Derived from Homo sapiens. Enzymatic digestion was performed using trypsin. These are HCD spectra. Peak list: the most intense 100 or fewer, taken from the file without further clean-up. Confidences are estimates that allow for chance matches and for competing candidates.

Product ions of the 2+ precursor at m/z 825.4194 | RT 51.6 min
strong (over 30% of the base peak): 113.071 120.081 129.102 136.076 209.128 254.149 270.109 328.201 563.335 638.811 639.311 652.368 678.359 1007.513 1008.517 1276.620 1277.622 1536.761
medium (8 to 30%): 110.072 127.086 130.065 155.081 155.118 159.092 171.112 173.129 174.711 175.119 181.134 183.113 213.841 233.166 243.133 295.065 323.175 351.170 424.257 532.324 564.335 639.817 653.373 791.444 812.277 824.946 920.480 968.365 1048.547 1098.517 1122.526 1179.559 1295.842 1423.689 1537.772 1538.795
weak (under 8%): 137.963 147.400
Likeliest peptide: (+42.01)-ALFPGDSEIDQLFR
Conf.: fairly confident, 90%
Modified residues: acetylation on the N-terminus
Chemical formula: C75H112N18O24
Intensity explained: 57%
Backbone bonds with an ion: 11 of 13
Precursor neutral mass: 1648.824 Da
Ions assigned:
* 120.081 = immonium F
* 127.086 = int(PG-CO)
* 155.081 = int(PG)
* 175.119 = y1
* 209.128 = b2-H2O
* 243.133 = int(EI)
* 270.109 = int(PGD)
* 563.335 = y4
* 564.335 = y4 isotope
* 638.811 = y11^2+
* 639.311 = y11^2+ isotope
* 639.817 = y11^2+ 2nd isotope
* 678.359 = y5
* 791.444 = y6
* 920.480 = y7
* 1007.513 = y8
* 1008.517 = y8 isotope
* 1122.526 = y9
* 1179.559 = y10
* 1276.620 = y11
* 1277.622 = y11 isotope
* 1423.689 = y12
* 1536.761 = y13
* 1537.772 = y13 isotope